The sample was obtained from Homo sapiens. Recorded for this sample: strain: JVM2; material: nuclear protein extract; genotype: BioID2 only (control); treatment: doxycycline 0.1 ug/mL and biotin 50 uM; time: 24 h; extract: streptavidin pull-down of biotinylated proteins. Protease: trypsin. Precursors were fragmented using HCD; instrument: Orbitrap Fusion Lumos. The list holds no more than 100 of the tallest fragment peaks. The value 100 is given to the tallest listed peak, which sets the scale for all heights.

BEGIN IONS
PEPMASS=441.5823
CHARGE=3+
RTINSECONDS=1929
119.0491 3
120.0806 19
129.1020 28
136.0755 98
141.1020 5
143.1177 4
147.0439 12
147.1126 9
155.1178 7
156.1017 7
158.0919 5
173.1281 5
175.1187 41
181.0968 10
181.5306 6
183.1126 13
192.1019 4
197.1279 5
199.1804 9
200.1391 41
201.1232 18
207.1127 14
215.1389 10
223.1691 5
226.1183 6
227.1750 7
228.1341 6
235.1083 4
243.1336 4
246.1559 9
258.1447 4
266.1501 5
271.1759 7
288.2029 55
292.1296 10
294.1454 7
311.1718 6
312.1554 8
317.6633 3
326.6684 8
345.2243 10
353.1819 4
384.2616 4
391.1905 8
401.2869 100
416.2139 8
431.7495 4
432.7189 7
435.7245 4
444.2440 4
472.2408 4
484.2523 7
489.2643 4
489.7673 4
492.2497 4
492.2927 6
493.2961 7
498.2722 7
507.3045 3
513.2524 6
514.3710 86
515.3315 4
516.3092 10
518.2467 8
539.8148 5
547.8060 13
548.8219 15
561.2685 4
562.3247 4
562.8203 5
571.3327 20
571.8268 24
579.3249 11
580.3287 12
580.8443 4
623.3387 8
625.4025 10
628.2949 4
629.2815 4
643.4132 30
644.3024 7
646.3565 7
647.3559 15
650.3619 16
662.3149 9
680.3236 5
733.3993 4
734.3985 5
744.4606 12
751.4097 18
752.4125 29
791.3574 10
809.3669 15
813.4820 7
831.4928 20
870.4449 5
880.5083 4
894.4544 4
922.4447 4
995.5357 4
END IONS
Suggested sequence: YQK[Lactyl]STELLIR
Certainty: 75%
Precursor neutral mass: 1321.725 Da
Peak identities: 401.29: y3, 136.08: imm. Y, 514.37: y4, 288.20: y2, 175.12: y1, 643.41: y5, 571.83: y9-17^2, 571.33: y9-18^2, 831.49: y7, 809.37: b6, 744.46: y6, 516.31: y8^2, 791.36: b6-18, 215.14: internal EL-28, 625.40: y5-18, 292.13: b2, 662.31: b5-18, 199.18: internal LL-28, 416.21: internal QK[Lactyl]S, 518.25: internal K[Lactyl]STE, 813.48: y7-18, 227.18: internal LL, 271.18: y2-17, 158.09: y1-17, 680.32: b5, 243.13: internal EL, 922.44: b7, 894.45: a7, 384.26: y3-17, 492.25: b3, 561.27: b4-18, 507.30: y8-18^2